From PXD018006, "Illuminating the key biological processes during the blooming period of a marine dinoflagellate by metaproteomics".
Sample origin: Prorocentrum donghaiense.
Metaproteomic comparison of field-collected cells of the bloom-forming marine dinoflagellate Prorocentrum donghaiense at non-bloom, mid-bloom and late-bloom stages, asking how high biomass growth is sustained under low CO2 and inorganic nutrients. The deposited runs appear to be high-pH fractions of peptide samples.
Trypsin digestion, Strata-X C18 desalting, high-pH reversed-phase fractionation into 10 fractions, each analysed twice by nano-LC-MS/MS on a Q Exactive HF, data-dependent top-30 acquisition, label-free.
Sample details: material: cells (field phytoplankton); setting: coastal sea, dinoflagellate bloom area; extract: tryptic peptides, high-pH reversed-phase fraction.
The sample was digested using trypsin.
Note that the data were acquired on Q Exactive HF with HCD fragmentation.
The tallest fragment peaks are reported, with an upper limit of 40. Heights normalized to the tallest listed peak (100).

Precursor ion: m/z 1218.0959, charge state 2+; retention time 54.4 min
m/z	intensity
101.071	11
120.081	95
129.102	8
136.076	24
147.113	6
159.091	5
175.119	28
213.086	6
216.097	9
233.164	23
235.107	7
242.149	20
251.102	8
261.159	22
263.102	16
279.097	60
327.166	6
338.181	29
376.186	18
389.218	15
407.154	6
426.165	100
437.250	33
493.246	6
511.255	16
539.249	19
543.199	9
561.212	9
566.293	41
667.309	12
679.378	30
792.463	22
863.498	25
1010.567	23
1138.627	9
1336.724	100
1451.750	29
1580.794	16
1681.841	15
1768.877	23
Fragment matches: 101.071 imm(Q); 120.081 imm(F); 136.076 imm(Y); 175.119 y(1); 213.086 internal DP; 216.097 internal QS; 233.164 internal FL-CO; 235.107 internal DF-CO; 242.149 internal LQ; 251.102 a(2); 261.159 internal FL; 263.102 internal DF; 279.097 b(2); 327.166 internal PTQ; 338.181 y(2); 376.186 internal DFL; 389.218 internal FLQ; 426.165 b(3); 437.250 y(3); 511.255 a(4); 539.249 b(4); 566.293 y(4); 667.309 b(5); 679.378 y(5); 792.463 y(6); 863.498 y(7); 1010.567 y(8); 1138.627 y(9); 1336.724 y(11); 1451.750 y(12); 1580.794 y(13); 1681.841 y(14); 1768.877 y(15)
Putative peptide: YDFLQSTEDPTQFALLEVYR
Certainty: firm, 99%
Could also be: n/a
PTMs: none; Monoisotopic mass: 2434.1693 Da; Error: +3.3 ppm; Share of listed intensity explained: 95%; Backbone bonds with an ion: 17 of 19; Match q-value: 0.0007; Observed mass: 2434.177 Da; Residues the ladder does not order: Y1-D2, P10-T11